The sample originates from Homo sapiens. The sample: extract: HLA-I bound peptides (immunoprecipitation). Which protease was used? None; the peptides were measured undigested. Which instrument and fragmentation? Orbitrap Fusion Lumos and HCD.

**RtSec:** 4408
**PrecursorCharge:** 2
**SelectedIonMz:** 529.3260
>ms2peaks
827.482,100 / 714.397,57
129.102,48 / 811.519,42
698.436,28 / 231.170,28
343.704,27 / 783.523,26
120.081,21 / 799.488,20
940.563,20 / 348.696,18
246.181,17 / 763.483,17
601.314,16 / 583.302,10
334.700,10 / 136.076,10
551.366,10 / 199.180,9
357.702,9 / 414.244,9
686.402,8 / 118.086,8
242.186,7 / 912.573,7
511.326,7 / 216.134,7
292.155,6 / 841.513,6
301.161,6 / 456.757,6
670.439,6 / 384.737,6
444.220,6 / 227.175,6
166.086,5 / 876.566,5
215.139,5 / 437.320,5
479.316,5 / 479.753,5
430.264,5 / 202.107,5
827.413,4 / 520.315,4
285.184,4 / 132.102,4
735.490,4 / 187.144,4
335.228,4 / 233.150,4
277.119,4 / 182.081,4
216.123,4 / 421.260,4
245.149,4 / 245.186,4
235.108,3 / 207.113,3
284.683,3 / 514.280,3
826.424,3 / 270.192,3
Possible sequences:
* RLPM(ox)SIIIV - 99%
Calculated mass: 1056.6365 Da | Explained intensity: 47% | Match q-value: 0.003 | Neutral mass: 1056.637 Da
Fragment ions:
mz,ion
118.09,y(1)
231.17,y(2)
270.19,b(2)
292.16,b(5)-H2O²⁺
301.16,b(5)²⁺
348.70,b(6)-H2O²⁺
357.70,b(6)²⁺
414.24,b(7)²⁺
514.28,b(4)
520.32,prec-H2O²⁺
583.30,b(5)-H2O
601.31,b(5)
686.40,a(6)
714.40,b(6)
763.48,b(7)-CH4SO
799.49,a(7)
827.48,b(7)
876.57,b(8)-CH4SO
912.57,a(8)
940.56,b(8)